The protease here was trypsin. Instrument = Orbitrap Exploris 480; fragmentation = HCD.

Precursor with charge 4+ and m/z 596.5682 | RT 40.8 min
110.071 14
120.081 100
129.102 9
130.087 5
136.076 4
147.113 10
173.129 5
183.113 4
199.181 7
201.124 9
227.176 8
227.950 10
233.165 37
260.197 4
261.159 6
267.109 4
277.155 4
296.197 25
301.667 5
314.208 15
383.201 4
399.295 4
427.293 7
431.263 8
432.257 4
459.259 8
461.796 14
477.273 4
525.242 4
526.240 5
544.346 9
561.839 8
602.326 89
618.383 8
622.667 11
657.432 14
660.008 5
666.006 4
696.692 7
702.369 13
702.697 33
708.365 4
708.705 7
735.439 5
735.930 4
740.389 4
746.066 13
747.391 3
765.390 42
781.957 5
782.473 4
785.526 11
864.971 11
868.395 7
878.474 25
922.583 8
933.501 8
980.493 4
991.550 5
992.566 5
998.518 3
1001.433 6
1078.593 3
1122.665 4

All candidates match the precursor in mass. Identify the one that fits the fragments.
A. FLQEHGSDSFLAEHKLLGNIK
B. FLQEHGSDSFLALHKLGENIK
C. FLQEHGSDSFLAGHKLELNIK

FLQEHGSDSFLAEHKLLGNIK (A).

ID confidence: 99%
Fragment ions:
Imm-H 110.071
Imm-F 120.081
y1-H2O 129.102
y1-NH3 130.087
y1 147.113
internal-LL-CO 199.181
internal-LL 227.176
a2 233.165
y2 260.197
b2 261.159
internal-EH 267.109
y4 431.263
y8^2 461.796
y5 544.346
y10^2 561.839
y11^2 618.383
y17^3 622.667
y6 657.432
y19^3 708.365
y19^3 M+1 708.705
y13^2 735.439
y20^3 746.066
y7 785.526
y16^2 864.971
y8 922.583
y17^2 933.501
b9 1001.433
y10 1122.665
Further peaks fit a co-eluting peptide: LSILYPATTGR, charge 2, m/z 596.34; its peaks: b2 201.124, b3 314.208, b4 427.293, y6 602.326, y7 765.390, y8 878.474, y10 1078.593